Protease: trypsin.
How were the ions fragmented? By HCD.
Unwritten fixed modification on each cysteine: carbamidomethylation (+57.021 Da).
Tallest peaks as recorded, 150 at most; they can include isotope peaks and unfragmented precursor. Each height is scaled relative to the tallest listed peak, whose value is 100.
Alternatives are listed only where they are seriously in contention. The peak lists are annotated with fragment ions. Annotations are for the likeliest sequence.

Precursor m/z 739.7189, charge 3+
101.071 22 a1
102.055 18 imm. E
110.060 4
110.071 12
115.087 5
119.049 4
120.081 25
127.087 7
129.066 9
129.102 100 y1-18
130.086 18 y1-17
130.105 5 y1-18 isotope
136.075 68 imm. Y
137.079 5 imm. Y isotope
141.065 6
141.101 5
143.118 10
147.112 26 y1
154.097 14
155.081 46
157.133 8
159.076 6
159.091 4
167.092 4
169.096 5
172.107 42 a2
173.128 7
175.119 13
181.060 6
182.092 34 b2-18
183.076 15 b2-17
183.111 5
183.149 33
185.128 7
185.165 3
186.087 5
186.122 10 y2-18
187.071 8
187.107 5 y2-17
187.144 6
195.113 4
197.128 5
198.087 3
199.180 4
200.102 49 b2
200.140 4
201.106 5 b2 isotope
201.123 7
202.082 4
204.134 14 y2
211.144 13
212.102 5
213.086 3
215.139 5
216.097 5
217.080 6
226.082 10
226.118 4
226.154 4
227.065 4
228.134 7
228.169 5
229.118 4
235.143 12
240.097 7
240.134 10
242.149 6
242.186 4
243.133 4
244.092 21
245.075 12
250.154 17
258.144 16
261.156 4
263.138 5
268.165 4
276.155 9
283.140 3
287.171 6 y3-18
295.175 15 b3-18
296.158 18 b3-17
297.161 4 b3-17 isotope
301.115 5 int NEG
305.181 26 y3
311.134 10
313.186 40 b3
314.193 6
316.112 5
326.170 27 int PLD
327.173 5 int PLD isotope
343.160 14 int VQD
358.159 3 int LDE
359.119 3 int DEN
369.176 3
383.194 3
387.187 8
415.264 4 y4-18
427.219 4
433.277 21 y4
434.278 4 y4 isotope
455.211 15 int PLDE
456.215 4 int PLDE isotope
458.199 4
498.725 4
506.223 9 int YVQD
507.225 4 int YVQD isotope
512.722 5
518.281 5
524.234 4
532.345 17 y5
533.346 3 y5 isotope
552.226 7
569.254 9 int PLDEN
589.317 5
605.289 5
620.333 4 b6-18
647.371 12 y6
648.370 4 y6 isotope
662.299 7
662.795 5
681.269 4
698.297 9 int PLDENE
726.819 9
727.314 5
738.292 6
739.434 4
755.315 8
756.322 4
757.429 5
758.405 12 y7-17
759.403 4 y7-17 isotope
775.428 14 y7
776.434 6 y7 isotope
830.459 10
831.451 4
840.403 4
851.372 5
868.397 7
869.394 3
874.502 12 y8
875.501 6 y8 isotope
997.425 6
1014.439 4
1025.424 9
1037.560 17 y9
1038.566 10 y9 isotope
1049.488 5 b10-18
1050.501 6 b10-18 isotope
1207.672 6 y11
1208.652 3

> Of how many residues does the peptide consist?
It has 20 residues.

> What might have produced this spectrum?
QAIPLDENEGIYVQDVKTGK (high, 99%)

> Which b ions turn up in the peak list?
b2 and b3.

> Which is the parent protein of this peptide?
Major vault protein (MVP, Q14764), residues 378 to 397.

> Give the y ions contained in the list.
y1, y2, y3, y4, y5, y6, y7, y8, y9 and y11.